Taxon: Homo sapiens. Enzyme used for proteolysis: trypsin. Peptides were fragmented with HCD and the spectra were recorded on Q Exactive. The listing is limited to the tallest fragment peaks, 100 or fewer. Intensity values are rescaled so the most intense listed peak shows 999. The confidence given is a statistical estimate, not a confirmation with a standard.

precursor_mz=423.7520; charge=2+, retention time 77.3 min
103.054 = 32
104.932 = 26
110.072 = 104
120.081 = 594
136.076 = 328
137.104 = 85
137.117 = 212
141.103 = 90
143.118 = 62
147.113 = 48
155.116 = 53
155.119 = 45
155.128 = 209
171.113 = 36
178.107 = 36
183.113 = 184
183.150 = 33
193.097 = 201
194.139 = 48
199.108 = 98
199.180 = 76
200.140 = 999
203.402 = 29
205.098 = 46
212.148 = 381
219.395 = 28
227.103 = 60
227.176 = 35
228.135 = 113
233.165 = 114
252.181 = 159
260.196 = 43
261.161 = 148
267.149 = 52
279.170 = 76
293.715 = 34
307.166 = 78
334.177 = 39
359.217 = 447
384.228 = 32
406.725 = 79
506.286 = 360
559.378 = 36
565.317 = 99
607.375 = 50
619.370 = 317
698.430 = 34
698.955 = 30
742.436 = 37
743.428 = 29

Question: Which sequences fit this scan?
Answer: NIIFFGK(+8.01)
Reliability: 99%

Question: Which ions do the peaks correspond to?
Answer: y1 155.128, y2 212.148, y3 359.217, y4 506.286, y5 619.370, b2 228.135, y1-H2O 137.117, y2-H2O 194.139, a2 200.140, II-CO internal 199.180, FG internal 205.098, II internal 227.176, IF-CO internal 233.165, IF internal 261.161, F immonium 120.081